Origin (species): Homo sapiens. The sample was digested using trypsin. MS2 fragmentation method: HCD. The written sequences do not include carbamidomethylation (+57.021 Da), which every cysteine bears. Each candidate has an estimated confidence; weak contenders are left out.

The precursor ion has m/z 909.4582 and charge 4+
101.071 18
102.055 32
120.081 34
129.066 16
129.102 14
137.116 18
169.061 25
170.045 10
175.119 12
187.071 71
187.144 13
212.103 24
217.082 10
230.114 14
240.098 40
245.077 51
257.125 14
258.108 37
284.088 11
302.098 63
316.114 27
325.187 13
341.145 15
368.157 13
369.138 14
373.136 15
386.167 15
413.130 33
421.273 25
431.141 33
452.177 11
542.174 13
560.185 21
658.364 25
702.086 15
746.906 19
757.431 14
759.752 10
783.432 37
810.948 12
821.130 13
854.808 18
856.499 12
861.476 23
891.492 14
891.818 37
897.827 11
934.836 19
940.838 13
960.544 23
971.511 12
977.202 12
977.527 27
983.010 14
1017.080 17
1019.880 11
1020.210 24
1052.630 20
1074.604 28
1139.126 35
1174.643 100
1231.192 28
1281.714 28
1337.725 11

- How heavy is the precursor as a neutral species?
  The value is 3633.804 Da, the product of (m/z − 1.00728) and 4.

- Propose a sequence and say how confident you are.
  - (+42.01)-SGEDEQQEQTIAEDLVVTKYKMGGDIANRVLR: 99%

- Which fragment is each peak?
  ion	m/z
y(21)²⁺	1174.643
b(2)	187.071
GED internal	302.098
ED internal	245.077
EQ-H2O internal	240.098
EQ internal	258.108
y(21)³⁺	783.432
y(20)²⁺	1139.126
b(4)-H2O	413.130
b(4)	431.141
a(1)	102.055
y(23)²⁺	1281.714
y(19)²⁺	1074.604
y(22)²⁺	1231.192
b(3)	316.114
y(7)²⁺	421.273
b(2)-H2O	169.061
QT-H2O internal	212.103
y(17)²⁺	960.544
y(15)²⁺	861.476
b(5)	560.185
y(13)²⁺	746.906
Q immonium	101.071
y(23)³⁺	854.808
y(18)²⁺	1017.080
DEQ internal	373.136
EQQ internal	386.167
QQ internal	257.125
QT internal	230.114
y(22)³⁺	821.130
b(5)-H2O	542.174
EQQ-H2O internal	368.157
y(1)	175.119
y(14)²⁺	810.948
GED-H2O internal	284.088
ED-CO internal	217.082
y(20)³⁺	759.752

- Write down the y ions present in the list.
  y1, y7, y13, y14, y15, y17, y18, y19, y20, y21, y22 and y23.

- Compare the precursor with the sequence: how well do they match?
  Calculation gives m/z 909.4559, hence an error of +2.5 ppm.

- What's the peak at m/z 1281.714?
  m/z 1281.714 is labelled y(23)²⁺, which refers to the last 23 residues (TIAEDLVVTKYKMGGDIANRVLR), charge 2+.